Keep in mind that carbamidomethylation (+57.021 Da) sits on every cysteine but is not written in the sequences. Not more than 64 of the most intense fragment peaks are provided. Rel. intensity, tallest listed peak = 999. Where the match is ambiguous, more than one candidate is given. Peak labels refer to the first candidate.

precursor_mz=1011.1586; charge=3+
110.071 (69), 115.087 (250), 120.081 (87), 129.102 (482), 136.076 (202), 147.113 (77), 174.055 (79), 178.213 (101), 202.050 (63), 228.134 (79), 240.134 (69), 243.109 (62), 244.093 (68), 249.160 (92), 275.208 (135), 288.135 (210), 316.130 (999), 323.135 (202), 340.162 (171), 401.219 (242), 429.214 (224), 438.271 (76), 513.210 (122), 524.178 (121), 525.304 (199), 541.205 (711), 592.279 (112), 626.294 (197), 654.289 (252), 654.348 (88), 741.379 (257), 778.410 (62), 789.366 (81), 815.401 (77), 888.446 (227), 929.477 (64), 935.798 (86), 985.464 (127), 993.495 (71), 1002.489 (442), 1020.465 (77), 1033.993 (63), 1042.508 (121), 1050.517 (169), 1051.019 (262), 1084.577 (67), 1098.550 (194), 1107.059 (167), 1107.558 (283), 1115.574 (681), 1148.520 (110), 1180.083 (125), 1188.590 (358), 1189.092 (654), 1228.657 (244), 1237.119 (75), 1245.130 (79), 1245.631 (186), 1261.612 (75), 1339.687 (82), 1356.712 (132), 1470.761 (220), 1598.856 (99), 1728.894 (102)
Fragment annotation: y1 +K (147.113), y2 +K (275.208), y3 +Y (438.271), y4 +S (525.304), y5 +E (654.348), y6 +S (741.379), y7 +F (888.446), y8 +N (1002.489), y9 +L (1115.574), y10 +I (1228.657), y11 +Q (1356.712), y12 +N (1470.761), y13 +K (1598.856), y16++ +EEE (993.495), y17++ +N[Deamidated] (1051.019), y18++ +L (1107.558), y19++ +Y (1189.092), y20++ +I (1245.631), b2 +QN (243.109), b3 +P (340.162), y1-H2O (129.102), y8-NH3 (985.464), y9-NH3 (1098.550), y11-NH3 (1339.687), y19-H2O++ (1180.083), y20-NH3++ (1237.119), b3-NH3 (323.135), internal-LN (228.134), immonium F (120.081), immonium Y (136.076)
ID: QNPW[Oxidation]IYLN[Deamidated]EEEKNQILNFSESYKK (likely) or QN[Deamidated]PW[Oxidation]IYLNEEEKNQILNFSESYKK (long shot) or QNPW[Oxidation]IYLNEEEKNQILNFSESYKK isolated at M+1 (long shot) or Q[Deamidated]NPW[Oxidation]IYLNEEEKNQILNFSESYKK (long shot)
Observed mass: 3030.454 Da

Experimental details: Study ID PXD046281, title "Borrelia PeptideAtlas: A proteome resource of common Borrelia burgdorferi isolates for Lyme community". Organism: Borreliella burgdorferi. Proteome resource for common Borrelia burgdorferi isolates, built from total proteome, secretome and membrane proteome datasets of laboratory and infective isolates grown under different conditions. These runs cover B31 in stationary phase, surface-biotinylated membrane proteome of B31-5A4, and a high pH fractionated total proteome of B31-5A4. The sample: run type: fraction series; strain: B31-5A4; extract: total proteome, high pH reversed-phase fractionation; fraction: fraction 6.